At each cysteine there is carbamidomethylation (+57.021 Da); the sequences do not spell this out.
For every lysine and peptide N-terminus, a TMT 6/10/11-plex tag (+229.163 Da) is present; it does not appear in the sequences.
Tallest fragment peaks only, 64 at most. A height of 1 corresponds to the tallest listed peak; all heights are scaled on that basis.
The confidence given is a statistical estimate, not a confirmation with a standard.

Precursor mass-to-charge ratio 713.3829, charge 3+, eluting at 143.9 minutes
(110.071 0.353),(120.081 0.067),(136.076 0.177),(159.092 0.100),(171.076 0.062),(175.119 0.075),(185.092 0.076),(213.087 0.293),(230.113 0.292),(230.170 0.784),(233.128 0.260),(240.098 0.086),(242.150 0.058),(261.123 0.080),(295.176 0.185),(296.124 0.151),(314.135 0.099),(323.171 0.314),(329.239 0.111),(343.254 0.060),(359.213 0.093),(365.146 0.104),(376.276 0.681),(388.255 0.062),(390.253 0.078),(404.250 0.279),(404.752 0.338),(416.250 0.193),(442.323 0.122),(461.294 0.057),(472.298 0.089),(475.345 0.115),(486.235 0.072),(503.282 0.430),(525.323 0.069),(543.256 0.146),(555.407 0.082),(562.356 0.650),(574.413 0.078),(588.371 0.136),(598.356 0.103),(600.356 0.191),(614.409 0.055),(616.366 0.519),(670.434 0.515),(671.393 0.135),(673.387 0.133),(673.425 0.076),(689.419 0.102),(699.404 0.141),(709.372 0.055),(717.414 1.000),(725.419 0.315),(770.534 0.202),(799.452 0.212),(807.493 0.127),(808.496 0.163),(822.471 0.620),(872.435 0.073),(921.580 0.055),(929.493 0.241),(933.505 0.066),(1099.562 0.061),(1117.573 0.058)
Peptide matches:
- WSITPDTSAQPYWK - very high
PTMs: only the fixed ones; Calculated mass: 2137.1250 Da; Mass error: +0.9 ppm; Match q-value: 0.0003; Order not fixed by the main ion series: P5-D6, T7-S8, A9-Q10
Annotated peaks: y1+ at 376.28, y2+ at 562.36, y3+ at 725.42, y4+ at 822.47, b1+ at 416.25, b2+ at 503.28, b3+ at 616.37, b4+ at 717.41, b6+ at 929.49, b8+ at 1117.57, y5-NH3+ at 933.51, b3-H2O+ at 598.36, b4-H2O+ at 699.40, b8-H2O+ at 1099.56, a1+ at 388.26, a3+ at 588.37, a4+ at 689.42, int(PD-CO) at 185.09, int(PD) at 213.09, int(PY-CO) at 233.13, int(PY) at 261.12, int(TPD-H2O) at 296.12, int(TPD) at 314.14, imm. Y at 136.08, imm. W at 159.09, tag ion at 230.17

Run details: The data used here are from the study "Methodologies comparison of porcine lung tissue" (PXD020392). The sample derives from Sus scrofa domesticus. Sample details: material: lung tissue; tmt mix: control and hydrogen sulfide inhalation lung samples; fraction: fraction 4. The digestion used trypsin. Peptides were fragmented with HCD and the spectra were recorded on Orbitrap Fusion Lumos.